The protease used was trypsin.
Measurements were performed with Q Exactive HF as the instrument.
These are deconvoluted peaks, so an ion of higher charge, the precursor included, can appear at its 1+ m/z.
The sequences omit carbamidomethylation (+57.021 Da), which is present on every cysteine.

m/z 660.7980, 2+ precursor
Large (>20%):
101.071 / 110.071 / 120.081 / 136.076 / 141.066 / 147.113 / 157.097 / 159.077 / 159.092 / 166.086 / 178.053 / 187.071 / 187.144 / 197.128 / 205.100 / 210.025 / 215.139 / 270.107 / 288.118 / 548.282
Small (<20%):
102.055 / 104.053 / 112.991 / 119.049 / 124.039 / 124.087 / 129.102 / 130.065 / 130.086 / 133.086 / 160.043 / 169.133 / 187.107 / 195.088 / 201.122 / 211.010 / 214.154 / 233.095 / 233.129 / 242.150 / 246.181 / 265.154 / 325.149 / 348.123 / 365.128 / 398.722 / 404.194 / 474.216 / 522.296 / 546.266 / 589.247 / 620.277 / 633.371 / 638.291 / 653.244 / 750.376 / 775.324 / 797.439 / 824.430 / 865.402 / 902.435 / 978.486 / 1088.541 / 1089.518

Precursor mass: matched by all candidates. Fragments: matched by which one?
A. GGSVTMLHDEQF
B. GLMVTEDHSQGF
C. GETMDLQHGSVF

Best fit: C
Count of matched b and y ions: 1 for A, 1 for B and 7 for C.

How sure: 99%
Interpreted peaks: 120.081 = immonium F; 187.071 = b2; 101.071 = immonium Q; 159.077 = a2; 166.086 = y1; 288.118 = b3; 110.071 = immonium H; 270.107 = b3-H2O; 546.266 = y5; 102.055 = immonium E; 265.154 = y2; 348.123 = internal TMD; 104.053 = immonium M; 902.435 = y8; 775.324 = b7